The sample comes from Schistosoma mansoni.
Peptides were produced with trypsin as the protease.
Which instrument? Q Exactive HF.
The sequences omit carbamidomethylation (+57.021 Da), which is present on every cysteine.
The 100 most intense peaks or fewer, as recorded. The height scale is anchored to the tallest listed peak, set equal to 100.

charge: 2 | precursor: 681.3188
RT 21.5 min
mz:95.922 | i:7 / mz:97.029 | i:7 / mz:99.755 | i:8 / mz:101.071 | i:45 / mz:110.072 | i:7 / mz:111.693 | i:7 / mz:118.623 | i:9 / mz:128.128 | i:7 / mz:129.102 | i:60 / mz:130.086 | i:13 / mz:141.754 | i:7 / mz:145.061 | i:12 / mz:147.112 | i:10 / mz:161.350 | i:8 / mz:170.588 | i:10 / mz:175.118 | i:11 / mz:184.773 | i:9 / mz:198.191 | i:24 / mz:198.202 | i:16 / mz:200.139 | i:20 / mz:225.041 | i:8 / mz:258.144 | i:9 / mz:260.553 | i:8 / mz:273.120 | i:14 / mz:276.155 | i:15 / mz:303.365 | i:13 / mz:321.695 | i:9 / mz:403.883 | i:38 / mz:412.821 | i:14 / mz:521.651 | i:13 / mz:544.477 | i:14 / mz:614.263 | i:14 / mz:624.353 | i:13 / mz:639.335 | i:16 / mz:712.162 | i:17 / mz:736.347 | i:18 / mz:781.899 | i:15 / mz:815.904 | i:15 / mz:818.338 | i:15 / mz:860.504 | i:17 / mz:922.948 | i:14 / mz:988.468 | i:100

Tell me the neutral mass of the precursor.
1360.623 Da, where the mass equals 2 times (m/z − 1.00728).

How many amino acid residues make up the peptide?
12 residues long.

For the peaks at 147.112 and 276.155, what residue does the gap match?
They sit 129.043 apart, and that matches glutamate (E) (residue mass 129.043).

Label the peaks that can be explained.
imm. Q 101.071, imm. H 110.072, y_1-H2O 129.102, y_1-NH3 130.086, b_2 145.061, y_1 147.112, y_2-H2O 258.144, b_3 273.120, y_2 276.155, y_5 639.335, y_6-H2O 736.347, y_8 988.468

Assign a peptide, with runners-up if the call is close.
{"SGQTPHDYTVEK": "99%"}

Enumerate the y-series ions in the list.
y1, y2, y5 and y8.

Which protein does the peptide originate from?
Sorting nexin, putative (A0A3Q0KSM7), residues 324 to 335.

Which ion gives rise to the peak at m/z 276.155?
It is y_2 at m/z 276.155: the last 2 residues (EK), charge 1+.